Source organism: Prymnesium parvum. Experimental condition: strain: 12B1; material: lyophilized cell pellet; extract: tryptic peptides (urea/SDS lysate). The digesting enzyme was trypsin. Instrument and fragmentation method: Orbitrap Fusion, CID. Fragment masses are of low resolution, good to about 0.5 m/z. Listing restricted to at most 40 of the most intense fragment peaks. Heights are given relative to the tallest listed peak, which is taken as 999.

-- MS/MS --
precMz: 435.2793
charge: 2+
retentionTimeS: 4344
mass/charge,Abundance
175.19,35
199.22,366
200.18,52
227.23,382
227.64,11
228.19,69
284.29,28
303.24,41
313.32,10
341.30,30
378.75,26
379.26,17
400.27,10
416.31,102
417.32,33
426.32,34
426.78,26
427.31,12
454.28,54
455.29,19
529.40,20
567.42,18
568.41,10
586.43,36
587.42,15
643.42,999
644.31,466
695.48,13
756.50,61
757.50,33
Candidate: ILGGLLQR, very strong, 99%
Formula: C39H72N12O10 | Monoisotopic mass: 868.5494 Da | Protein's organism: Prymnesium parvum
Assignments:
  643.42 y6
  644.31 y6 13C
  227.23 b2
  199.22 a2
  416.31 y3
  756.50 y7
  454.28 b5
  303.24 y2
  586.43 y5
  175.19 y1
  757.50 y7 13C
  417.32 y3 13C
  341.30 b4
  284.29 b3
  378.75 y7++
  529.40 y4
  455.29 b5 13C
  567.42 b6
  587.42 y5 13C
  695.48 b7